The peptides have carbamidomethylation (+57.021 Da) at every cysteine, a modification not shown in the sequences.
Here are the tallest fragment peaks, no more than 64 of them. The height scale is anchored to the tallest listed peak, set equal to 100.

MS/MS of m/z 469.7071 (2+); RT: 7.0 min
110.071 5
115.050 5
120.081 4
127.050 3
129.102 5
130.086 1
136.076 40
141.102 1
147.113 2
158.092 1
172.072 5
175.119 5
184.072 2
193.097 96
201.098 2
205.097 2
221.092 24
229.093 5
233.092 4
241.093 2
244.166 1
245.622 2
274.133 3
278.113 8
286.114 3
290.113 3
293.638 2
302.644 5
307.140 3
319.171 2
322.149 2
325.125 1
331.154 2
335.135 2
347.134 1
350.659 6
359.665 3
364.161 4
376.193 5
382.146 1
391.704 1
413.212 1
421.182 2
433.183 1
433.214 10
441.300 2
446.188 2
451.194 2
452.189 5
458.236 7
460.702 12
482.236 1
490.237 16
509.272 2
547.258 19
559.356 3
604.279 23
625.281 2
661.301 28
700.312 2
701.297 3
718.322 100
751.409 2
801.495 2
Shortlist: {"GYGGGGGGGGSR": "very strong"}
Modified residues: none; Formula: C36H55N15O15; Precursor error: -0.6 ppm; Intensity explained: 84%; Measured neutral mass: 937.400 Da
Identified fragments:
| m/z | ion |
|---|---|
| 175.119 | y1 |
| 319.171 | y3 |
| 376.193 | y4 |
| 433.214 | y5 |
| 490.237 | y6 |
| 245.622 | y6^2 |
| 547.258 | y7 |
| 274.133 | y7^2 |
| 604.279 | y8 |
| 302.644 | y8^2 |
| 661.301 | y9 |
| 331.154 | y9^2 |
| 718.322 | y10 |
| 359.665 | y10^2 |
| 221.092 | b2 |
| 278.113 | b3 |
| 335.135 | b4 |
| 158.092 | y1-NH3 |
| 293.638 | y8-H2O^2 |
| 322.149 | y9-H2O^2 |
| 700.312 | y10-H2O |
| 701.297 | y10-NH3 |
| 350.659 | y10-H2O^2 |
| 193.097 | a2 |
| 307.140 | a4 |
| 460.702 | parent-H2O^2 |
| 115.050 | internal GG |
| 172.072 | internal GGG |
| 229.093 | internal GGGG |
| 136.076 | imm(Y) |

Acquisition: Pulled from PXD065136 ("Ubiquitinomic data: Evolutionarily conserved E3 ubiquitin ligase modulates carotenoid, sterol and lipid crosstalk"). Taxonomy: Phaffia rhodozyma. Recorded for this sample: strain: CBS 6938; material: cells; time: 12 h culture; extract: K-ε-GG ubiquitin remnant peptide enrichment. The peptides result from digestion with trypsin. Instrument: Q Exactive HF-X, HCD.